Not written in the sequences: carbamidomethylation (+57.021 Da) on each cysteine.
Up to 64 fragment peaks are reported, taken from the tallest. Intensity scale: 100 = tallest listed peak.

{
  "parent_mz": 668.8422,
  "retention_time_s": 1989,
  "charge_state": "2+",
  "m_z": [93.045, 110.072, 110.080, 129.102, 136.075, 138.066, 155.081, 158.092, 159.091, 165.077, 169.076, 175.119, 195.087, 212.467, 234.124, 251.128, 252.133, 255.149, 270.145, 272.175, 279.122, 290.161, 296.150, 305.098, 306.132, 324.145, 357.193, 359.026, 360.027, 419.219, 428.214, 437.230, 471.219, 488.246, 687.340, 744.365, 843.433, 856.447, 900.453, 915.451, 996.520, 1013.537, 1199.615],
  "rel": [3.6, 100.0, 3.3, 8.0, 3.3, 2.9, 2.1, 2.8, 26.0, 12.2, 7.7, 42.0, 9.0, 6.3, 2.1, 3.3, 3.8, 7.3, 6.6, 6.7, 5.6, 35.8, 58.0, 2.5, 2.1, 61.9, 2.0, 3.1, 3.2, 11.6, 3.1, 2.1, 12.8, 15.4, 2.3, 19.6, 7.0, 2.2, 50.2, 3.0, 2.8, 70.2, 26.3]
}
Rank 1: HWLGVGAQPTDR
Confidence in the match: 99%
Formula: C59H89N19O17; Theoretical neutral mass: 1335.6684 Da; Precursor error: +1.1 ppm; Explained intensity: 78%; Backbone bonds with an ion: 8 of 11; Source protein: Small ribosomal subunit protein bS16 (rpsP, N0BGU0); Neutral mass: 1335.670 Da; Stretches of unproven order: A7-Q8, P9-D11
Peak identities: {"110.072": "immonium H", "1013.537": "y10", "324.145": "b2", "296.150": "a2", "900.453": "y9", "175.119": "y1", "1199.615": "y11", "159.091": "immonium W", "744.365": "y7", "488.246": "y4", "471.219": "y4-NH3", "419.219": "b3-H2O", "843.433": "y8", "996.520": "y10-NH3", "158.092": "y1-NH3", "687.340": "y6", "306.132": "b2-H2O", "437.230": "b3", "357.193": "internal-WLG"}

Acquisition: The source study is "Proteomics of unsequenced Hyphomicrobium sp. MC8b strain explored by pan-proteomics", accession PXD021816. This one is from Hyphomicrobium sp. MC8b. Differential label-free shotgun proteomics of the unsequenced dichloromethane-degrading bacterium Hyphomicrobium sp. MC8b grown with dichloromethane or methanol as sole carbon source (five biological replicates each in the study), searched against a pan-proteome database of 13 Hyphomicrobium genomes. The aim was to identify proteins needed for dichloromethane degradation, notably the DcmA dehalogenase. Sample conditions: strain: MC8b; material: cells; medium: mineral minimal medium; time: exponential phase; genome: PRJEB40967. The protease here was trypsin. Analysis was carried out on Q Exactive HF.